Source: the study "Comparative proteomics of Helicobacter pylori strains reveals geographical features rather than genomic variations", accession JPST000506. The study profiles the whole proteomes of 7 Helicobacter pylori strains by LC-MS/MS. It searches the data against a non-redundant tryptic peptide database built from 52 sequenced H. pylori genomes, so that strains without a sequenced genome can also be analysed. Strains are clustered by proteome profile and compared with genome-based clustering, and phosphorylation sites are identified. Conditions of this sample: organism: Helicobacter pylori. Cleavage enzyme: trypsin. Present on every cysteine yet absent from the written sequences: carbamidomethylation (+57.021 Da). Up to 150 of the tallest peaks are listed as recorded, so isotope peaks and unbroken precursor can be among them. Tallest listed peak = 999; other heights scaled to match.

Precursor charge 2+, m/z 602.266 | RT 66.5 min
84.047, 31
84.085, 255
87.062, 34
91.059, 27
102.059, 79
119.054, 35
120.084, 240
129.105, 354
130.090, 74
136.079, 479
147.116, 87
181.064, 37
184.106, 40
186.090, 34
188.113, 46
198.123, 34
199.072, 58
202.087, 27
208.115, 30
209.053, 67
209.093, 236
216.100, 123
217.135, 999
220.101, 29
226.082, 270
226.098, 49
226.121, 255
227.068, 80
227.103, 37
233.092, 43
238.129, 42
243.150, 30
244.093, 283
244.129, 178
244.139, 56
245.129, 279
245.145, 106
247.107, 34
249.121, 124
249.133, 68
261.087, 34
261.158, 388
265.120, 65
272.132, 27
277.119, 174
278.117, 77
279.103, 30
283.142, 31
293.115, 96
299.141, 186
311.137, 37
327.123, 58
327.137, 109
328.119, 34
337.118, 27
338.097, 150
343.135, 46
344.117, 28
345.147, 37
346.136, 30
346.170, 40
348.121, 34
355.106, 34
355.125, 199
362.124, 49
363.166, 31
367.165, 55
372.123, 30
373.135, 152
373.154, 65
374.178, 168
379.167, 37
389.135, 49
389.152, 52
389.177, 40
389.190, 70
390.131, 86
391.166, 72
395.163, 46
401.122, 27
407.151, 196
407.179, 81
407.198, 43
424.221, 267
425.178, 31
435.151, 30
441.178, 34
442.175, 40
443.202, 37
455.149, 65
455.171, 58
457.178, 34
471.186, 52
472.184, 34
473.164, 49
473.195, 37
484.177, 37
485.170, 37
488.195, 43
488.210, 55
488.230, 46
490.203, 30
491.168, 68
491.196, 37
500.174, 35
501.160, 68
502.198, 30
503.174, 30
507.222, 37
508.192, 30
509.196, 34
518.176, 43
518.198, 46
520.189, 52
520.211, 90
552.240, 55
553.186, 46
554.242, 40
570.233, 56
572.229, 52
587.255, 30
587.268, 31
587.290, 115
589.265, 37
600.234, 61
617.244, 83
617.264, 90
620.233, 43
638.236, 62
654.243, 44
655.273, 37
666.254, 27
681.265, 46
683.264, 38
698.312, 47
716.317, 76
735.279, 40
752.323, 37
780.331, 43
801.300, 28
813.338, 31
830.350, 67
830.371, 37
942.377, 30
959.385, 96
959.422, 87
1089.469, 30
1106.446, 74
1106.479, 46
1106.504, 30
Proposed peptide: PFENEYYNK (confidence 99%)
Modifications: none; Elemental formula: C56H74N12O18; Share of listed intensity explained: 39%; Bonds covered: 8 of 8; From protein: Peptide methionine sulfoxide reductase MsrA/MsrB (msrAB, O25011); Order taken from the database: none
Labelled peaks: {"217.14": "a_2", "136.08": "imm(Y)", "261.16": "y_2", "245.13": "b_2", "424.22": "y_3", "120.08": "imm(F)", "355.13": "internal-ENE-18", "244.13": "y_2-17", "374.18": "b_3", "373.14": "internal-ENE", "587.29": "y_4", "520.21": "internal-FENE", "617.26": "b_5", "147.12": "y_1", "959.42": "y_7", "407.18": "y_6-17^2", "716.32": "y_5", "391.17": "internal-FEN", "373.15": "internal-FEN-18", "600.23": "b_5-17", "488.21": "b_4", "471.19": "b_4-17", "698.31": "y_5-18", "1106.48": "y_8", "407.20": "y_3-17", "780.33": "b_6", "346.17": "a_3", "830.37": "y_6", "589.27": "a_5", "441.18": "internal-YYN", "813.34": "y_6-17", "942.38": "y_7-17", "1089.47": "y_8-17"}